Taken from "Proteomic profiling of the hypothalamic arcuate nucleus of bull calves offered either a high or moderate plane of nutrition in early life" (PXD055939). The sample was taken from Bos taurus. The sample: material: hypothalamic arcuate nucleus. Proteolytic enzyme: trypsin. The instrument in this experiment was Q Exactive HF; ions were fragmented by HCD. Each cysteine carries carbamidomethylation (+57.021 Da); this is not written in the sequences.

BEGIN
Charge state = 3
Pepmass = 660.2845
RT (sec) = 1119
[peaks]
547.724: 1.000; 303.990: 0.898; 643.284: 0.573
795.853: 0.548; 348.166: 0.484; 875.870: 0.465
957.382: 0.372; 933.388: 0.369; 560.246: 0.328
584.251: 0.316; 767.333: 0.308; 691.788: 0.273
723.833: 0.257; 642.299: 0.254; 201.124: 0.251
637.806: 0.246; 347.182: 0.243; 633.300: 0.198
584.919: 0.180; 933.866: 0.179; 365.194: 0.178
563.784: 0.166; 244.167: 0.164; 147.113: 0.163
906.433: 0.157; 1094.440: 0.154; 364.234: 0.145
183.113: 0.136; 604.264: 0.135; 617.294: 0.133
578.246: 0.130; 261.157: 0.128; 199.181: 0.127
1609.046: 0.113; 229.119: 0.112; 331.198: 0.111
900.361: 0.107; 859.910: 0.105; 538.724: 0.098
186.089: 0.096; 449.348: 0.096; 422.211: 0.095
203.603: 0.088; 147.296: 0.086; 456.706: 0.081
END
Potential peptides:
1. LDCGSGDASRPGSDSADSPK (fairly confident, 90%)
Molecular formula: C76H123N25O35S
Monoisotopic mass: 1977.8334 Da
Explained intensity: 32%
Backbone bonds with an ion: 9 of 19
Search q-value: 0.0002
Neutral mass: 1977.832 Da
Order not shown by the fragments: G6-D7, A8-D17
Ions assigned: 147.113 = y1, 201.124 = a2, 229.119 = b2, 244.167 = y2, 331.198 = y3, 578.246 = b12-H2O 2+, 584.251 = y18 3+, 637.806 = y13 2+, 723.833 = y15 2+, 767.333 = y16 2+, 795.853 = y17 2+, 875.870 = y18 2+, 933.388 = y19 2+